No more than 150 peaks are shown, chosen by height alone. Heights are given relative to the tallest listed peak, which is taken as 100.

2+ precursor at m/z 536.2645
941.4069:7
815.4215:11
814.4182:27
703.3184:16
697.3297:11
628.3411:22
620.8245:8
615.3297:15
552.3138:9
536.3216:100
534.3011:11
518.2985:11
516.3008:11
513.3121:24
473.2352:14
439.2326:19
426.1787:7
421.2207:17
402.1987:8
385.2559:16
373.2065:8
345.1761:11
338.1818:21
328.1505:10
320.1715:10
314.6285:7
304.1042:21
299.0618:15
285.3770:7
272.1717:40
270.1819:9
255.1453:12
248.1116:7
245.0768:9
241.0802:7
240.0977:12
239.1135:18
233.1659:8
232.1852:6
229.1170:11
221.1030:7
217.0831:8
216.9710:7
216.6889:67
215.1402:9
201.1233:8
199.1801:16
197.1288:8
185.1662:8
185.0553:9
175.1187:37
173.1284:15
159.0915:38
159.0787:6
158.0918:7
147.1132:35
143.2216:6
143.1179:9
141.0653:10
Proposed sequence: EQWDQLPR [confident]
Calculated mass: 1070.5145 Da | Mass error: -0.1 ppm | Backbone bonds with an ion: 6 of 7 | Protein match: Ubiquitin conjugation factor E4 (UBE4B, A6QNS2) | Position in protein: 1119-1126 | Order taken from the database: E1-Q2
Ion assignments: 175.1187 = y1; 272.1717 = y2; 385.2559 = y3; 513.3121 = y4; 628.3411 = y5; 814.4182 = y6; 158.0918 = y1-NH3; 255.1453 = y2-NH3; 240.0977 = b2-H2O; 241.0802 = b2-NH3; 426.1787 = b3-H2O; 159.0915 = imm. W; 815.4215 = y6 13C

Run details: The sample under study is from Bos taurus. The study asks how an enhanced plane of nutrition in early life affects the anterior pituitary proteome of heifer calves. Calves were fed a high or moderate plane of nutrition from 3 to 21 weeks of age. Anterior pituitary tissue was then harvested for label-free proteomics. Sample details: material: anterior pituitary; treatment: high plane of nutrition; time: 21 weeks of age. The proteins were cleaved with trypsin. Measured on Q Exactive HF (HCD).